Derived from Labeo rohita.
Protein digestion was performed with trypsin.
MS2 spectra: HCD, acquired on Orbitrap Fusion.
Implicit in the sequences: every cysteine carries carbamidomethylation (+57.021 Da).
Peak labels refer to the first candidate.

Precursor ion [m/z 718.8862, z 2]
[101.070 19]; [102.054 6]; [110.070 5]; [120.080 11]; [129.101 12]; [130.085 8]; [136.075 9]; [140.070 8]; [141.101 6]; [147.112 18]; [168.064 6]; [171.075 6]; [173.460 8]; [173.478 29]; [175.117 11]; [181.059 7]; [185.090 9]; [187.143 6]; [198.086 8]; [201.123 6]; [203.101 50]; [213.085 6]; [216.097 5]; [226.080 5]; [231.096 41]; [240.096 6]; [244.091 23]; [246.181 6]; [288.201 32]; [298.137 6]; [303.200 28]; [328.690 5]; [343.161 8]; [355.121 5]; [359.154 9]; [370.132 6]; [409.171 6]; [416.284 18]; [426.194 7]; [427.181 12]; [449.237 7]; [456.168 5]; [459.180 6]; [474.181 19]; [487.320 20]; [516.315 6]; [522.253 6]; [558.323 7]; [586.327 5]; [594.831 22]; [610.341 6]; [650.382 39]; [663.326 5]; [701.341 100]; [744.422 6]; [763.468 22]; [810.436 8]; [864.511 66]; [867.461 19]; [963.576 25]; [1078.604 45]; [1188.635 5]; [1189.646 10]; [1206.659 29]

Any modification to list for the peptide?
None.

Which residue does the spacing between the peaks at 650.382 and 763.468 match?
A gap of 113.086 fits leucine or isoleucine (L/I), residue mass 113.084.

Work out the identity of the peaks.
147.11 -> y1 | 246.18 -> y2 | 303.20 -> y3 | 416.28 -> y4 | 487.32 -> y5 | 650.38 -> y6 | 763.47 -> y7 | 864.51 -> y8 | 963.58 -> y9 | 1206.66 -> y11 | 231.10 -> b2 | 474.18 -> b4 | 129.10 -> y1-18 | 130.09 -> y1-17 | 1189.65 -> y11-17 | 594.83 -> y11-18^2+ | 213.09 -> b2-18 | 456.17 -> b4-18 | 203.10 -> a2 | 201.12 -> int. VT | 216.10 -> int. EN-28 | 226.08 -> int. EN-18 | 244.09 -> int. EN | 343.16 -> int. ENV | 449.24 -> int. TIYA | 102.05 -> E immonium | 136.08 -> Y immonium

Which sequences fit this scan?
TEENVTIYAIGVK
Match confidence: 0.99

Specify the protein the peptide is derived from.
Collagen alpha-6(VI) chain-like protein (ROHU_035255, A0A498LQS3), residues 920 to 932.

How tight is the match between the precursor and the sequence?
Calculation gives m/z 718.8852, hence an error of +1.4 ppm.

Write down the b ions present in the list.
b2 and b4.